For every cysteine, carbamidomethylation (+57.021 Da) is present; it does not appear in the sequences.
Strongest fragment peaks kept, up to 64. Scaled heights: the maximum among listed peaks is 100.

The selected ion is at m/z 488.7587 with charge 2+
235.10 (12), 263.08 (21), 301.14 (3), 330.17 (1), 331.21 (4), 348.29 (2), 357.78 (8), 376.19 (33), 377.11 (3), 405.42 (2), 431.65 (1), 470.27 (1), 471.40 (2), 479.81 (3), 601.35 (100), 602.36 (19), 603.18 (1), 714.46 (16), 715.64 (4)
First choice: DFLPVTER
Conf.: 0.99
Modified residues: none | Chemical formula: C44H69N11O14 | Precursor error: +0.3 ppm | Explained intensity: 94% | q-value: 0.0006 | From protein: Threonine synthase (HNR31_002422, A0A7V9Z7T0) | Protein's organism: Thermaerobacillus caldiproteolyticus | Precursor neutral mass: 975.503 Da
Annotated peaks: 235.10: a2 | 263.08: b2 | 301.14: y5++ | 357.78: y6++ | 376.19: b3 | 377.11: b3 M+1 | 479.81: precursor-H2O++ | 601.35: y5 | 602.36: y5 M+1 | 714.46: y6 | 715.64: y6 M+1

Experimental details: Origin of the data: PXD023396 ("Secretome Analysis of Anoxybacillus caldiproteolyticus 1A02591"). The biological material was derived from Thermaerobacillus caldiproteolyticus. Secreted proteases of a thermophilic deep-sea hydrothermal vent bacterium were surveyed to understand its role in organic nitrogen degradation. The strain was grown in casein medium and the culture supernatant proteome was analysed in a single run. Conditions of this sample: strain: 1A02591; material: culture supernatant (secretome); medium: casein medium (0.3% casein, 0.2% yeast extract, artificial seawater, pH 7.5); time: 12 h growth at 55°C; extract: TCA/acetone precipitated proteins, trypsin digest; genome: JAEILW000000000. Digestion enzyme: trypsin. Spectra were recorded on LTQ Orbitrap Elite using CID fragmentation. Low-resolution MS/MS; allow 0.5 m/z on fragment masses.